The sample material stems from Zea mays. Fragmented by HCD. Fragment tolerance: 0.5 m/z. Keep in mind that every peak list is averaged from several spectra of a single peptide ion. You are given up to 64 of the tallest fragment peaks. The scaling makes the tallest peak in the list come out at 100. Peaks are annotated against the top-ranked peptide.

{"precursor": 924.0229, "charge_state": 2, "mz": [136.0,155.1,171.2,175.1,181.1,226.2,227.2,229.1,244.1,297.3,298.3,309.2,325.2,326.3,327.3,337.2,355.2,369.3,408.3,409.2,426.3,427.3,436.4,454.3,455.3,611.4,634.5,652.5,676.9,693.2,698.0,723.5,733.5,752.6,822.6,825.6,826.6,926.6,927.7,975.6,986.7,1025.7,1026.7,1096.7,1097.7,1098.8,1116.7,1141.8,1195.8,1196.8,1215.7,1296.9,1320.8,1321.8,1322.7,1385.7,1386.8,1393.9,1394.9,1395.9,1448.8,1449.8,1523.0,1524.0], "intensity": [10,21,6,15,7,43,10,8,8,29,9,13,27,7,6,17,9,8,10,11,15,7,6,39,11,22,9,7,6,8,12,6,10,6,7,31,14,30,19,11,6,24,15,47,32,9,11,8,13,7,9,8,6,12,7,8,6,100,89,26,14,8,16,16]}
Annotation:
b(2): 155.1
y(1): 175.1
b(3): 226.2
a(4): 297.3
b(4): 325.2
a(5): 426.3
b(5)-H2O: 436.4
b(5): 454.3
b(5) isotope: 455.3
b(7)-H2O: 634.5
b(7): 652.5
a(8): 723.5
b(8)-H2O: 733.5
b(9): 822.6
y(8): 825.6
y(8) isotope: 826.6
y(9): 926.6
y(9) isotope: 927.7
y(10): 1025.7
y(10) isotope: 1026.7
y(11): 1096.7
y(11) isotope: 1097.7
y(12): 1195.8
y(12) isotope: 1196.8
y(13): 1296.9
y(14): 1393.9
y(14) isotope: 1394.9
y(15): 1523.0
y(15) isotope: 1524.0
Possible identities: {"PGAVEPTVAVTPANVAVVR": 0.99}
Formula: C82H139N23O25
Calculated monoisotopic mass: 1846.0312 Da
Intensity explained: 68%
Backbone bonds with an ion: 11 of 18
Order not fixed by the main ion series: P1-G2, P12-V18